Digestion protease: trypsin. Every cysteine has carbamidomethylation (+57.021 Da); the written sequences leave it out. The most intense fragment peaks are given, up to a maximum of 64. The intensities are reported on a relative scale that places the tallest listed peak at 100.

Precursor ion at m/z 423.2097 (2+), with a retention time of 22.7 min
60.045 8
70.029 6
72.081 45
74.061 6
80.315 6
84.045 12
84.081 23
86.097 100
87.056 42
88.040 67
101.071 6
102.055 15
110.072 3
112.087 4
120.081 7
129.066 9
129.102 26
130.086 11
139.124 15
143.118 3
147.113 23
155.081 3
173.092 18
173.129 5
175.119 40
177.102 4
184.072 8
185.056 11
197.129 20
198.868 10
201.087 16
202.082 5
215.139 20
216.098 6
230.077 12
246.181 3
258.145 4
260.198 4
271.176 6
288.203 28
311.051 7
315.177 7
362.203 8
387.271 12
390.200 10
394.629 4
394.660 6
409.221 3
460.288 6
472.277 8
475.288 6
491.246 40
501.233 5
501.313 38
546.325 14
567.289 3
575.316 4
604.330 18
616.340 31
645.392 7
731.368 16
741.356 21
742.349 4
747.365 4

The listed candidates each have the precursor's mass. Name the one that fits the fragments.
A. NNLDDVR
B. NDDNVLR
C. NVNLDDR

B. Matches among the b and y ions: 2 for A, 7 for B and 2 for C.

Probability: 0.99
Peak annotations: imm(L/I) (86.097) | imm(D) (88.040) | imm(V) (72.081) | a1 (87.056) | y1 (175.119) | y4 (501.313) | y5 (616.340) | y2 (288.203) | y6 (731.368) | y3 (387.271) | b2 (230.077) | y2-17 (271.176) | a2 (202.082) | imm(R-17) (112.087)
Probable second peptide in the scan: AEVAINTK [z=2] - y1 (147.113) | b2 (201.087) | y3 (362.203) | y4 (475.288) | y5 (546.325) | y6 (645.392)